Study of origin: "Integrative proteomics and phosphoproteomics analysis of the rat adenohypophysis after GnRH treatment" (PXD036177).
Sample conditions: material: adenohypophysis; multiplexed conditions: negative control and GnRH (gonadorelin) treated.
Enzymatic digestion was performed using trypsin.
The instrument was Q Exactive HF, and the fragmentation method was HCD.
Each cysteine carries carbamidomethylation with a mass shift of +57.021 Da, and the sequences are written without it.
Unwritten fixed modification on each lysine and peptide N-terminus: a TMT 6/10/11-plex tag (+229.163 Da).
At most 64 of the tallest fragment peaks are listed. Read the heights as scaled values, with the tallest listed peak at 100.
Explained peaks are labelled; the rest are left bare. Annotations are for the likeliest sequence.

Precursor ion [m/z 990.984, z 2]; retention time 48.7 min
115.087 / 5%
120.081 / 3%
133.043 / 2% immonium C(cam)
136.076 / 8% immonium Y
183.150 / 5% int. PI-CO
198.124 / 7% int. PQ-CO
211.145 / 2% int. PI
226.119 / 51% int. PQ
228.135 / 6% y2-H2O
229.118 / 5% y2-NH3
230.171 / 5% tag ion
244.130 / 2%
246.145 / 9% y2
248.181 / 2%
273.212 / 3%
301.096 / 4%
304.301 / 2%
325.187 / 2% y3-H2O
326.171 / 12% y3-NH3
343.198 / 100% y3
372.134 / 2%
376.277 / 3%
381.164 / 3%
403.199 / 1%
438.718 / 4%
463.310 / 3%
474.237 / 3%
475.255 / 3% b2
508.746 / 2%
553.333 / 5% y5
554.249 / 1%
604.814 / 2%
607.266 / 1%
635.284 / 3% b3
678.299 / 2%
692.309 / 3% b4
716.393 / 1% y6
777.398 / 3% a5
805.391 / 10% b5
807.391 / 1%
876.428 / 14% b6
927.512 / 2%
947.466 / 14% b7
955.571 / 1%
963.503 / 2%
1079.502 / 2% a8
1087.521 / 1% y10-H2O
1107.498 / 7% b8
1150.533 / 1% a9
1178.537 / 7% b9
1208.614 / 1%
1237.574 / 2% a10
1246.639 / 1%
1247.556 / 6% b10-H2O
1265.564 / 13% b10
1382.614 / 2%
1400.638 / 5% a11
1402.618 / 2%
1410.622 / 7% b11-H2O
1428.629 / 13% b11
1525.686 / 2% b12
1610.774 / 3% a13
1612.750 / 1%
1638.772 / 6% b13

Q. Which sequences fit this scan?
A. NMCGLAACASYPIPQV
Conf.: 0.99